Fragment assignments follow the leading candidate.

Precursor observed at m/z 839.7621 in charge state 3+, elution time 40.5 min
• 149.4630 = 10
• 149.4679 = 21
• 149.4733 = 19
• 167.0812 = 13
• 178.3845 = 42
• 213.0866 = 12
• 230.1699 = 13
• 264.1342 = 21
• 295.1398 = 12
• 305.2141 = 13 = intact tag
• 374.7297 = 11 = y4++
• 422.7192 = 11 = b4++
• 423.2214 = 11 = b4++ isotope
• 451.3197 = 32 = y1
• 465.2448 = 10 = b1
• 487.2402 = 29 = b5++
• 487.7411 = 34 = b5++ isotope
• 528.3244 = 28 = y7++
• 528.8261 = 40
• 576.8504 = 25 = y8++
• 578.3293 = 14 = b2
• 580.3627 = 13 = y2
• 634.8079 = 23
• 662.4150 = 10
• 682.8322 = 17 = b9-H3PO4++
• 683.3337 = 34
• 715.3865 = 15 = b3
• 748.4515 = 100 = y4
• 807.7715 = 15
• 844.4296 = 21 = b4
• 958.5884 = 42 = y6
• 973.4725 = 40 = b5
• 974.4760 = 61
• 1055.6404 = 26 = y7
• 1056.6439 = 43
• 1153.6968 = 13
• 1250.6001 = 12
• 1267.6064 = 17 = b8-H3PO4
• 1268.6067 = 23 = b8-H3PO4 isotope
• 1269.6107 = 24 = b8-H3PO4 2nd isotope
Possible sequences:
1. [TMTpro]-C[Carbamidomethyl]LHEEPQS[Phospho]PPPLPAEK[TMTpro] (confidence 0.99)
Formula: C96[13C]14H176N23[15N]4O35PS
Calculated mass: 2516.2632 Da
Source protein: SH3 domain-containing protein 19 (Sh3d19, Q91X43)
Residues: 267-282
Measured neutral mass: 2516.264 Da
Order not shown by the fragments: P6-S8, P11-L12, P13-A14

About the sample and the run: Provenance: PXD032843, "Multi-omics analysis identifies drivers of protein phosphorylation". This one is from Mus musculus. Sample details: strain: Collaborative Cross strains (mixed in multiplex); material: kidney; treatment: fasted 6 hours; extract: Fe-NTA phosphopeptide enrichment; multiplexed samples: male and female mice of 58 Collaborative Cross strains plus pooled reference. For digestion, trypsin was used. Precursors were fragmented using HCD.